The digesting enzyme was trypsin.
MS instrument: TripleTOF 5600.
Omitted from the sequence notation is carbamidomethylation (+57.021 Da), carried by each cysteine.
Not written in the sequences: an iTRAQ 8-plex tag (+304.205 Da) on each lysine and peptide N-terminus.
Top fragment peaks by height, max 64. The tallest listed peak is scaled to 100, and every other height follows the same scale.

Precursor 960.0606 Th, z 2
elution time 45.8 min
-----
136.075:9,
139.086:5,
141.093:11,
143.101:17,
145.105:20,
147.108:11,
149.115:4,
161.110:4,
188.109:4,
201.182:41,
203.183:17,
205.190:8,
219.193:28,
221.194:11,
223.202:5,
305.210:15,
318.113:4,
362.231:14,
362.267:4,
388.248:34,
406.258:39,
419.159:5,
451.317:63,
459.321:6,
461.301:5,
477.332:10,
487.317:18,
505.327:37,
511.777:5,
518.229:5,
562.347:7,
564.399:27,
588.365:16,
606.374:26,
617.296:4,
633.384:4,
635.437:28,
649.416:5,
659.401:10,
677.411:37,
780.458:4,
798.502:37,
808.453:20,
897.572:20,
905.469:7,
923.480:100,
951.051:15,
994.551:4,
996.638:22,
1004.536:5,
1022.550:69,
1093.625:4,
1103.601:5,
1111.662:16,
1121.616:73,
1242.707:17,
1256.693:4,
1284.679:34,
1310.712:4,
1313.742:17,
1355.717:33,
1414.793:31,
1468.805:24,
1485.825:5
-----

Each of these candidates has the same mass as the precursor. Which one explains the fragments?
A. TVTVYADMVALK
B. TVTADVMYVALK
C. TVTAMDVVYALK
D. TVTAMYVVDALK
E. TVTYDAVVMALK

Answer: C

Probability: 99%
Labelled peaks: 923.480 [b6]; 1121.616 [b8]; 1022.550 [b7]; 451.317 [y1]; 406.258 [b1]; 798.502 [y4]; 505.327 [b2]; 677.411 [b4]; 1284.679 [b9]; 1355.717 [b10]; 1414.793 [y10]; 635.437 [y3]; 564.399 [y2]; 606.374 [b3]; 1468.805 [b11]; 996.638 [y6]; 808.453 [b5]; 897.572 [y5]; 487.317 [b2-H2O]; 1313.742 [y9]; 1242.707 [y8]; 1111.662 [y7]; 588.365 [b3-H2O]; 951.051 [prec-H2O++]; 305.210 [tag ion]; 477.332 [a2]; 659.401 [b4-H2O]; 136.075 [imm(Y)]; 905.469 [b6-H2O]; 419.159 [internal TAMD]; 1103.601 [b8-H2O]; 649.416 [a4]; 1004.536 [b7-H2O]; 994.551 [a7]; 1093.625 [a8]; 318.113 [internal AMD]; 780.458 [a5]